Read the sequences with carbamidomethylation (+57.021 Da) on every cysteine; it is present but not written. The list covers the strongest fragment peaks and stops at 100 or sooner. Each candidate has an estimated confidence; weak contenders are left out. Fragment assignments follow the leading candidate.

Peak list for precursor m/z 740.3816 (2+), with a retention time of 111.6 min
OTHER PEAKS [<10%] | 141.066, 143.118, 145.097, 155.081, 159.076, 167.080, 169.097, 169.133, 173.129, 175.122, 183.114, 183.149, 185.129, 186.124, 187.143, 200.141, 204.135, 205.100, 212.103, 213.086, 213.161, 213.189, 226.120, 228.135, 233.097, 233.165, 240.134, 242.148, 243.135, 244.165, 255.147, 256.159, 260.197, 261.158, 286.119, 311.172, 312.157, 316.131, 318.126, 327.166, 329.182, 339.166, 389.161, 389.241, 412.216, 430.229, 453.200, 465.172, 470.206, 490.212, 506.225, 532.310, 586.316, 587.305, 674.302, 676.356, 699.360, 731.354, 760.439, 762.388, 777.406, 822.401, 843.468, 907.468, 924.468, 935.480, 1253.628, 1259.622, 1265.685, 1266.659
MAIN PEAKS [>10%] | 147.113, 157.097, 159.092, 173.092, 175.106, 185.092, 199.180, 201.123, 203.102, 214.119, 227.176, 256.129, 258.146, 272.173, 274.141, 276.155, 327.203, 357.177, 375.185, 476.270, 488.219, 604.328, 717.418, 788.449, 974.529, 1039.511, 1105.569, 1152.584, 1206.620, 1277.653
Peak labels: 147.113 -> y_1 | 276.155 -> y_2 | 389.241 -> y_3 | 476.270 -> y_4 | 604.328 -> y_5 | 717.418 -> y_6 | 788.449 -> y_7 | 974.529 -> y_8 | 1105.569 -> y_9 | 1206.620 -> y_10 | 1277.653 -> y_11 | 203.102 -> b_2 | 274.141 -> b_3 | 375.185 -> b_4 | 506.225 -> b_5 | 258.146 -> y_2-H2O | 586.316 -> y_5-H2O | 587.305 -> y_5-NH3 | 185.092 -> b_2-H2O | 256.129 -> b_3-H2O | 357.177 -> b_4-H2O | 488.219 -> b_5-H2O | 674.302 -> b_6-H2O | 175.106 -> a_2 | 145.097 -> int TA-CO | 155.081 -> int TA-H2O | 173.092 -> int TA | 173.129 -> int SI-CO | 183.114 -> int SI-H2O | 185.129 -> int AL | 201.123 -> int SI | 205.100 -> int TM-CO | 233.097 -> int TM | 242.148 -> int LQ | 243.135 -> int IE | 311.172 -> int LQS-H2O | 318.126 -> int MW | 329.182 -> int LQS | 389.161 -> int MWA | 490.212 -> int ATMW | 159.092 -> imm W
Proposed peptide: TTATMWALQSIEK
Match confidence: 99%
Next best: none
Modified residues: none | Monoisotopic mass: 1478.7439 Da | Residues the ladder does not order: none

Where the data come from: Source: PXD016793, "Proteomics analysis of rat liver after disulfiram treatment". Derived from Rattus norvegicus. Sample details: strain: Sprague-Dawley; material: liver; treatment: disulfiram; dose: 100 mg/kg body weight; medium: standard diet; time: 12 weeks. The sample was digested using trypsin. Instrument = Q Exactive; fragmentation = HCD.